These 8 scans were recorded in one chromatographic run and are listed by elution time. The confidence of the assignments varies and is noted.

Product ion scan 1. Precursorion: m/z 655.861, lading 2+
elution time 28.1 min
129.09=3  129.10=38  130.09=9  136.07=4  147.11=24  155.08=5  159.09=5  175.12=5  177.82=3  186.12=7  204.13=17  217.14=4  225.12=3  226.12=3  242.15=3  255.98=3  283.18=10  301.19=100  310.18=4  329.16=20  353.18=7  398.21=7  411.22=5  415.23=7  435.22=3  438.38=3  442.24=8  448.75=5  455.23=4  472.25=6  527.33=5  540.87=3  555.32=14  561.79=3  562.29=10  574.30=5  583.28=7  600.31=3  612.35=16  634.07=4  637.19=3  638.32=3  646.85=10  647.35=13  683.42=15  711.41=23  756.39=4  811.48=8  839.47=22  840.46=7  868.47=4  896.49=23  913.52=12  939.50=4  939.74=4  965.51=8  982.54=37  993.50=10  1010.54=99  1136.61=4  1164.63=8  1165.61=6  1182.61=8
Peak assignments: 147.11 = y1; 204.13 = y2; 301.19 = y3; 415.23 = y4; 472.25 = y5; 600.31 = y6; 756.39 = y8; 329.16 = b3; 442.24 = b4; 555.32 = b5; 612.35 = b6; 711.41 = b7; 839.47 = b8; 896.49 = b9; 448.75 = b9++; 1010.54 = b10; 1164.63 = b12; 129.10 = y1-H2O; 130.09 = y1-NH3; 186.12 = y2-H2O; 283.18 = y3-H2O; 398.21 = y4-NH3; 455.23 = y5-NH3; 583.28 = y6-NH3; 1136.61 = y12-H2O; 993.50 = b10-NH3; 574.30 = b12-NH3++; 527.33 = a5; 683.42 = a7; 811.48 = a8; 982.54 = a10; 646.85 = precursor-H2O++; 647.35 = precursor-NH3++; 155.08 = PG internal
Ranking:
1. RGDIIGVQGNPGK, very high
Modifications: none; Theoretical neutral mass: 1309.7102 Da

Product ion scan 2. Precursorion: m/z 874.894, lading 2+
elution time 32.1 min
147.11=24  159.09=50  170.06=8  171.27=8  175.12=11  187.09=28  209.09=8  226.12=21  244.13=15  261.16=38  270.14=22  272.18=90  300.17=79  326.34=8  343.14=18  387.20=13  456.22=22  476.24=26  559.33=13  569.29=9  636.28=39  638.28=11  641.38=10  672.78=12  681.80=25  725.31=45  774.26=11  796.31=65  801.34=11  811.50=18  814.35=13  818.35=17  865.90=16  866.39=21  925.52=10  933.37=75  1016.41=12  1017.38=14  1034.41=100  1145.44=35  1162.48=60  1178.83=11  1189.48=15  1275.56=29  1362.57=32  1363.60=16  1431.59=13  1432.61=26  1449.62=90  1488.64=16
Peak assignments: 147.11 = y1; 261.16 = y2; 476.24 = y4; 636.28 = y5; 796.31 = y6; 933.37 = y7; 1034.41 = y8; 1162.48 = y9; 1275.56 = y10; 638.28 = y10++; 1362.57 = y11; 681.80 = y11++; 1449.62 = y12; 725.31 = y12++; 818.35 = y13++; 300.17 = b2; 387.20 = b3; 1488.64 = b12; 244.13 = y2-NH3; 1016.41 = y8-H2O; 1017.38 = y8-NH3; 1145.44 = y9-NH3; 672.78 = y11-H2O++; 1431.59 = y12-H2O; 1432.61 = y12-NH3; 456.22 = b4-H2O; 272.18 = a2; 865.90 = precursor-H2O++; 866.39 = precursor-NH3++; 159.09 = imm. W
Ranking:
1. LWSSLQTHC(+57.02)C(+57.02)SQNK, very high
Modifications: carbamidomethylation on C9 and carbamidomethylation on C10; Theoretical neutral mass: 1747.7770 Da

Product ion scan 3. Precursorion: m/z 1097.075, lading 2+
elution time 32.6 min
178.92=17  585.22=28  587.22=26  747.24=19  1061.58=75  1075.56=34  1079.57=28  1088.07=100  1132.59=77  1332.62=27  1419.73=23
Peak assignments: 1061.58 = y10; 1132.59 = b11; 1419.73 = b14; 1088.07 = precursor-H2O++
Ranking:
1. KVSQSTSSLVDTSVSATSRPR, low

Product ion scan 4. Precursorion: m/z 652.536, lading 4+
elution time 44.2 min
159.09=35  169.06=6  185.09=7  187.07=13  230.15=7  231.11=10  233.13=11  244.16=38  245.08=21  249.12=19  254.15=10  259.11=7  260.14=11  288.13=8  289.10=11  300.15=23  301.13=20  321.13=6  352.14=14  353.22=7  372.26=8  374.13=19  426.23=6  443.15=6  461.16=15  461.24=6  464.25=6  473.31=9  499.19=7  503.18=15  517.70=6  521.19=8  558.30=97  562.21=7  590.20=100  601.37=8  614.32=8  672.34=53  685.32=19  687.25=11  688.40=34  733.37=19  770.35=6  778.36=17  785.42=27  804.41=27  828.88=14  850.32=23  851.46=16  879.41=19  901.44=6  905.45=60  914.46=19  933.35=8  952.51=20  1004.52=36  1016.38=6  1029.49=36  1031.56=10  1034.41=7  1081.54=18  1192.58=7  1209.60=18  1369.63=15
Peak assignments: 244.16 = y2; 372.26 = y3; 473.31 = y4; 601.37 = y5; 688.40 = y6; 851.46 = y7; 426.23 = y7++; 952.51 = y8; 1081.54 = y9; 1209.60 = y10; 1369.63 = y11; 685.32 = y11++; 778.36 = y12++; 828.88 = y13++; 879.41 = y14++; 301.13 = b2; 461.16 = b3; 590.20 = b4; 687.25 = b5; 850.32 = b6; 1192.58 = y10-NH3; 443.15 = b3-H2O; 933.35 = b7-H2O; 1034.41 = b8-H2O; 517.70 = b8-H2O++; 562.21 = a4; 230.15 = TK internal; 260.14 = TW-CO internal; 288.13 = TW internal; 289.10 = C(+57.02)Q internal; 159.09 = imm. W
Ranking:
1. HYC(+57.02)EPYTTWC(+57.02)QETYSQTKPK, very high
Modifications: carbamidomethylation on C3 and carbamidomethylation on C10; Theoretical neutral mass: 2606.1206 Da
Likely also present: EFDELNPSAQR, 2+, precursor 653.31. Ions: 461.24 = y4; 521.19 = b4; 558.30 = y5; 672.34 = y6; 785.42 = y7; 914.46 = y8; 1029.49 = y9

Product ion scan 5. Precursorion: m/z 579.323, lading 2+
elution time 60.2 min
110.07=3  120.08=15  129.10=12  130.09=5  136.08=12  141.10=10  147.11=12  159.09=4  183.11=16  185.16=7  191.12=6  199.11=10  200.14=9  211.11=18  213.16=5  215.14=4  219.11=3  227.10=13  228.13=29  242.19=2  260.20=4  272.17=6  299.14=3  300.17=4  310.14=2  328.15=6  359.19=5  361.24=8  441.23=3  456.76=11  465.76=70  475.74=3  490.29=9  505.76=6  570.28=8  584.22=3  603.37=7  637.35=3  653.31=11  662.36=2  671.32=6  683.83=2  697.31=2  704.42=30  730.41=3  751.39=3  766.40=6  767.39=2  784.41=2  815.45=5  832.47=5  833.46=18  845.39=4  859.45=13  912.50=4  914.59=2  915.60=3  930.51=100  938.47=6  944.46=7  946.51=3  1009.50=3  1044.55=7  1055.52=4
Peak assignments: 147.11 = y1; 260.20 = y2; 361.24 = y3; 490.29 = y4; 603.37 = y5; 704.42 = y6; 833.46 = y7; 930.51 = y8; 465.76 = y8++; 1044.55 = y9; 228.13 = b2; 129.10 = y1-H2O; 130.09 = y1-NH3; 242.19 = y2-H2O; 815.45 = y7-H2O; 912.50 = y8-H2O; 456.76 = y8-H2O++; 211.11 = b2-NH3; 200.14 = a2; 199.11 = PE-CO internal; 215.14 = TL internal; 227.10 = PE internal; 310.14 = PET-H2O internal; 328.15 = PET internal; 441.23 = PETL internal; 570.28 = PETLE internal; 671.32 = PETLET internal
Ranking:
1. INPETLETIK, very high
Modifications: none; Theoretical neutral mass: 1156.6340 Da

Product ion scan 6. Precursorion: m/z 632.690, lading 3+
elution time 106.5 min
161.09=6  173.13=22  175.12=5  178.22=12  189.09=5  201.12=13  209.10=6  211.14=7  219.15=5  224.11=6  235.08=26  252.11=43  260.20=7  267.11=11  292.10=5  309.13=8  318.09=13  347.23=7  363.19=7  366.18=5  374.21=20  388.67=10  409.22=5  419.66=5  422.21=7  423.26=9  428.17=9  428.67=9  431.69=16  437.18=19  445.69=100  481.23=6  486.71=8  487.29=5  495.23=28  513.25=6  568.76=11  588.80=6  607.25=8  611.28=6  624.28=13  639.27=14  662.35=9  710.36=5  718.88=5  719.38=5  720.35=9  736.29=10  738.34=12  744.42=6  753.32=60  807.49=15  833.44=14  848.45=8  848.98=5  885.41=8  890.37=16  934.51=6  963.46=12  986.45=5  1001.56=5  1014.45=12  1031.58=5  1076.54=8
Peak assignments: 260.20 = y2; 347.23 = y3; 807.49 = y7; 1031.58 = y9; 744.42 = y13++; 201.12 = b2; 409.22 = b4; 588.80 = b11++; 718.88 = b13++; 173.13 = a2; 719.38 = b13++ iso1
Ranking:
1. SLAHLETLSHSFILSLK, high
Modifications: none; Theoretical neutral mass: 1895.0516 Da
Likely also present: TSLDWWITDK, 2+, precursor 632.81. Ions: 189.09 = b2; 363.19 = y3; 662.35 = y5; 963.46 = y7; 1076.54 = y8

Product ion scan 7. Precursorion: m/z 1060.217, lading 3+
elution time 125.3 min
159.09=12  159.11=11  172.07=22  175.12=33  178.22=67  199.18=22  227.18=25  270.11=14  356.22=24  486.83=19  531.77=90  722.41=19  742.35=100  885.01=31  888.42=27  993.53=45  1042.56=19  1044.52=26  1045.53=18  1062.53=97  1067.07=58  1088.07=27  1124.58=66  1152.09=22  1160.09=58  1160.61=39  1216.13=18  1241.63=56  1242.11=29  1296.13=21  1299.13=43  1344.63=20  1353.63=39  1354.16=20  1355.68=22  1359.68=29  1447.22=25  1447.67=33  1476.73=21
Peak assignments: 175.12 = y1; 885.01 = y17++; 993.53 = y19++; 1067.07 = y20++; 1124.58 = y21++; 1160.09 = y22++; 1241.63 = y23++; 1299.13 = y24++; 1355.68 = y25++; 1476.73 = y27++; 227.18 = b2; 199.18 = a2; 356.22 = LLE internal
Ranking:
1. LLLELDYADFGC(+57.02)PATTTTATVPTTRPVVR, high
Modifications: carbamidomethylation on C12; Theoretical neutral mass: 3177.6380 Da

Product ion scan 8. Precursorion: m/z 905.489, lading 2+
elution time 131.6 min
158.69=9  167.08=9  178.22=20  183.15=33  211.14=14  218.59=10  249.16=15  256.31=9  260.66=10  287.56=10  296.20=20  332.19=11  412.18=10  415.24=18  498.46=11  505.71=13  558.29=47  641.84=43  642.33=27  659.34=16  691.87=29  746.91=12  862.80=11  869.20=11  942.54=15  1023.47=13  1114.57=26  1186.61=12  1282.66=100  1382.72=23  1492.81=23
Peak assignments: 942.54 = b8; 1186.61 = b10; 1382.72 = b12; 691.87 = b12++
Ranking:
1. KFVIPLDEDEVPPGVR, low

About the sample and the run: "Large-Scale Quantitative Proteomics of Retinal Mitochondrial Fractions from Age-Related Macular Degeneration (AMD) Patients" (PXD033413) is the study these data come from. This one is from Homo sapiens. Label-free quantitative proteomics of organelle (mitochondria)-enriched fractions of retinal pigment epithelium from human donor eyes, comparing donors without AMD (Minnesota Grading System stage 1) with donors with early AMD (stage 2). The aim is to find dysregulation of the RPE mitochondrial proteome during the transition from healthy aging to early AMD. The sample: material: retinal pigment epithelium, organelle-enriched fraction; clinical group: no AMD (Minnesota Grading System stage 1). The digestion used trypsin. The experiment used Orbitrap Fusion Lumos as its mass spectrometer.